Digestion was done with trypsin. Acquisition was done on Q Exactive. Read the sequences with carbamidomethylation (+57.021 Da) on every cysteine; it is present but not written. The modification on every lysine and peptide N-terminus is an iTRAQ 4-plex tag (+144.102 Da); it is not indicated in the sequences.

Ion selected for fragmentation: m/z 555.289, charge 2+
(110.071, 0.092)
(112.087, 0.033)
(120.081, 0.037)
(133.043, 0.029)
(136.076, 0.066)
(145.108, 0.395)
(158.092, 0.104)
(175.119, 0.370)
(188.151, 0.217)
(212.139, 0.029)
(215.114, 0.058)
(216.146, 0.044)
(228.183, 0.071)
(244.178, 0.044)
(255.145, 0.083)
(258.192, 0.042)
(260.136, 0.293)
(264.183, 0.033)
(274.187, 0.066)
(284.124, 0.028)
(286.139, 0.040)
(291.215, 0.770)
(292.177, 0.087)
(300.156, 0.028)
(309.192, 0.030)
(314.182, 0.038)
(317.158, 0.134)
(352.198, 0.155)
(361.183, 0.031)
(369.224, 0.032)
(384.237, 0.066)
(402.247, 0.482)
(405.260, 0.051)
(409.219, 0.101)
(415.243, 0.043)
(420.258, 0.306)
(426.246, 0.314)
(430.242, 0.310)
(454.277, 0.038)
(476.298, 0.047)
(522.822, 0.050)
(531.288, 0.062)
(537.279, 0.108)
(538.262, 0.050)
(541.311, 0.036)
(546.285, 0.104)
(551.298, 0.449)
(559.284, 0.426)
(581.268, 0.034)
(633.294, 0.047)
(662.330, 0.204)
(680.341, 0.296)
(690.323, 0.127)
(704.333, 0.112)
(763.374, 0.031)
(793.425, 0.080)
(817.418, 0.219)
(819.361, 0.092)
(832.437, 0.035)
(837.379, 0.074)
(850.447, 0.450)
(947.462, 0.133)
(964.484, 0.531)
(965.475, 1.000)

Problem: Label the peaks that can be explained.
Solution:
  291.215 y1+
  420.258 y2+
  551.298 y3+
  680.341 y4+
  793.425 y5+
  850.447 y6+
  260.136 b1+
  317.158 b2+
  430.242 b3+
  559.284 b4+
  690.323 b5+
  819.361 b6+
  274.187 y1-NH3+
  662.330 y4-H2O+
  832.437 y6-H2O+
  402.247 a3+
  531.288 a4+
  546.285 parent-H2O++
  300.156 internal GLE
  145.108 intact tag

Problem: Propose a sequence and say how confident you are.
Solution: DGLEMEK
Confidence in the match: high

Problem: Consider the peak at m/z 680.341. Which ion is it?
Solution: m/z 680.341 = y4+; the last 4 residues (EMEK), charge 1+.

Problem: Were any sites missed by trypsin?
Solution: Zero missed sites.

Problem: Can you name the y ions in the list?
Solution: y1, y2, y3, y4, y5 and y6.

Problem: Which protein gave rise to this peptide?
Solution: Translationally-controlled tumor protein (Tpt1, P63028), residues 165 to 171.